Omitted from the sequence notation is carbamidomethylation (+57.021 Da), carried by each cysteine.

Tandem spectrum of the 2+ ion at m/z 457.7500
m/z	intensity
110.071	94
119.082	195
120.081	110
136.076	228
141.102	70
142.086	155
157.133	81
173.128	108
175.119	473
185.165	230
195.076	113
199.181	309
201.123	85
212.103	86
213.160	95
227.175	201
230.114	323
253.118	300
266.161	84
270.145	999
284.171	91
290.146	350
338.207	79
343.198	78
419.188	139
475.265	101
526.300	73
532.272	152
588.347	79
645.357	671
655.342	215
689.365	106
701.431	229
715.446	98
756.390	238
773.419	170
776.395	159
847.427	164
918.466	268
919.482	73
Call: (ac)-VQLLEDR
Certainty: 70%
Runners-up: (ac)-VQLIEDR (30%)
Interpreted peaks, assuming the first: b1 at 142.086 | y1 at 175.119 | internal-LL-CO at 199.181 | internal-LL at 227.175 | b2-NH3 at 253.118 | b2 at 270.145 | y2 at 290.146 | y3 at 419.188 | y4 at 532.272 | y5 at 645.357 | y6-NH3 at 756.390 | y6 at 773.419

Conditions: The sample was taken from Homo sapiens. Enzyme: trypsin. Fragmentation: HCD.